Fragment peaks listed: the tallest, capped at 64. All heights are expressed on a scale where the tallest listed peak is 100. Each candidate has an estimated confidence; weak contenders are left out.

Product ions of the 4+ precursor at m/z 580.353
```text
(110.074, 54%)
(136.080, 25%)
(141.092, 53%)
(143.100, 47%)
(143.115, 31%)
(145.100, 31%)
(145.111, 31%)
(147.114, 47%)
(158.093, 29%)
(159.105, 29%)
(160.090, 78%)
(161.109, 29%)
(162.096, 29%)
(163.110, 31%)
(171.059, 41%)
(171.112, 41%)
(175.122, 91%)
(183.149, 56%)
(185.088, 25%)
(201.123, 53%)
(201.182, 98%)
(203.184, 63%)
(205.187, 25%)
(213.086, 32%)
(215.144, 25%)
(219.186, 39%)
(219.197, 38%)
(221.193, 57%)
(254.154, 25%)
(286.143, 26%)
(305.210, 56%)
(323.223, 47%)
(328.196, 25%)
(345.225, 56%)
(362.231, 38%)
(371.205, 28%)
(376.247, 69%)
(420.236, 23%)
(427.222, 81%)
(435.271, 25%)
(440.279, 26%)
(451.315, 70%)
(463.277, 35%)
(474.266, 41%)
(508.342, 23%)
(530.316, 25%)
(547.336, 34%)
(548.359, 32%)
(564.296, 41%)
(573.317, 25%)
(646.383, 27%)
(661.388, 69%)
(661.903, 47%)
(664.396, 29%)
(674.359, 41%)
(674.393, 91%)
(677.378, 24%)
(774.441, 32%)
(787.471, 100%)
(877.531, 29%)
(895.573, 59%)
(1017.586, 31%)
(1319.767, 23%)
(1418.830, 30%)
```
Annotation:
  787.471 y7
  175.122 y1
  674.393 y6
  661.388 b7 2+
  376.247 b1
  895.573 b3
  305.210 intact tag
  345.225 y3
  474.266 y4
  463.277 b2
  547.336 b5 2+
  1418.830 b8
  158.093 y1-NH3
  328.196 y3-NH3
Match: [iTRAQ8plex]-ASK[iTRAQ8plex]PTLDPIITVEGLR, very high, 99%
Modifications: an iTRAQ 8-plex tag on the N-terminus and an iTRAQ 8-plex tag on K3 | Monoisotopic mass: 2317.3831 Da | Cleavages seen: 11 of 15 | Residues the ladder does not order: P4-T5, L6-D7, T11-V12, G14-L15

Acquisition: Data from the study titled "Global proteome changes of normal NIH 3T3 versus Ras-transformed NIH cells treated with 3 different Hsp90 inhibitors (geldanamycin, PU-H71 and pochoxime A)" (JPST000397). The analysed material came from Mus musculus. The protease used was trypsin. The instrument in this experiment was TripleTOF 5600.